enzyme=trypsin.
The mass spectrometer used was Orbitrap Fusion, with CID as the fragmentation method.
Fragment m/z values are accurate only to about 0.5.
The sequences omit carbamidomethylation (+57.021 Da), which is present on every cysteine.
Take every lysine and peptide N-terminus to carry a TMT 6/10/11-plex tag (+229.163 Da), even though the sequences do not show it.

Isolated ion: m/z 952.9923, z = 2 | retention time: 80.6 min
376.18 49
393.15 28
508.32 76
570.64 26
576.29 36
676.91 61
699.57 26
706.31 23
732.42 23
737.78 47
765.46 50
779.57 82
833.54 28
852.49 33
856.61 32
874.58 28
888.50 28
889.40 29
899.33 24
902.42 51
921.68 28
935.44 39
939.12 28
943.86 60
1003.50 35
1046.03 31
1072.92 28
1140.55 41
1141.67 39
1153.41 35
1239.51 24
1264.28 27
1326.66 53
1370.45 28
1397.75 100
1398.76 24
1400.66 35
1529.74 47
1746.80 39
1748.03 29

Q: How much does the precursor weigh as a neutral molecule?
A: With 1.00728 as the proton mass, (m/z − 1.00728) × 2 = 1903.970 Da.

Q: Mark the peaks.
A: 376.18 = y1 | 576.29 = y3 | 833.54 = y5 | 1003.50 = y7 | 1140.55 = y8 | 570.64 = y8++ | 1326.66 = y10 | 1397.75 = y11 | 699.57 = y11++ | 393.15 = b1 | 508.32 = b2 | 765.46 = b5 | 902.42 = b6 | 1400.66 = b11 | 1529.74 = b12 | 943.86 = precursor-H2O++ | 1398.76 = y11 M+1

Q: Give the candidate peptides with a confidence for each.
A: YDAGEHGLQEAEK
Certainty: 0.99

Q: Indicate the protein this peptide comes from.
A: Ubiquitin carboxyl-terminal hydrolase 7 (USP7, Q93009), residues 379 to 391.

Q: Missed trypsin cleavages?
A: Missed sites: 0.